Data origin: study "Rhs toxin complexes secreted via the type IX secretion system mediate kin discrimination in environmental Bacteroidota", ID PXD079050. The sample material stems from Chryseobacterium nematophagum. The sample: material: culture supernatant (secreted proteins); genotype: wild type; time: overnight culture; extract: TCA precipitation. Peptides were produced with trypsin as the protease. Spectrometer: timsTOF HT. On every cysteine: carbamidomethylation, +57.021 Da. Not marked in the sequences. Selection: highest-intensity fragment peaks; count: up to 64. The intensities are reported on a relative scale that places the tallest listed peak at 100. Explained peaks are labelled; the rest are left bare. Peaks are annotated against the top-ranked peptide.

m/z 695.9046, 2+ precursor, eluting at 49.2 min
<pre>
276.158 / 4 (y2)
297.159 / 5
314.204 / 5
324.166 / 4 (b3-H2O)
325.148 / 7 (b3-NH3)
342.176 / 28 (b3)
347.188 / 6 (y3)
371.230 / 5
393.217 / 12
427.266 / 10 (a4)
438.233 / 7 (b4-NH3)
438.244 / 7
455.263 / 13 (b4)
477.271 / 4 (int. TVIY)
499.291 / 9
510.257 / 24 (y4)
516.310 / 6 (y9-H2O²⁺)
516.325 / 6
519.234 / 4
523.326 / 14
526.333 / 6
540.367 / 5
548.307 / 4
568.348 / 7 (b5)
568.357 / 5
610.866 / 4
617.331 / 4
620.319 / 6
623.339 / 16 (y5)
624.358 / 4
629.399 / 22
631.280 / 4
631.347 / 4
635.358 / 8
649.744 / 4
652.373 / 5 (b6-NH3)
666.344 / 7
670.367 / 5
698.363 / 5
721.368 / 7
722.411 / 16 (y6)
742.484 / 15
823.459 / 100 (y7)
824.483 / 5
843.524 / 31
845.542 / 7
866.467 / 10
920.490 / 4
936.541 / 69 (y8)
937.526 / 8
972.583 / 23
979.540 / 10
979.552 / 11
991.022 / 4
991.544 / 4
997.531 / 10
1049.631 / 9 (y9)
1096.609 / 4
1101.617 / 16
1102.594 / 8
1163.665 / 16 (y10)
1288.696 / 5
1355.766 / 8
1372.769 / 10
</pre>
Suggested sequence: LNNLITVIYAEK
ID confidence: very high
Other contenders: none
Elemental formula: C64H107N15O19 | Mass error: +5.7 ppm | Share of listed intensity explained: 49% | Observed mass: 1389.795 Da | Order taken from the database: L1-N2, E11-K12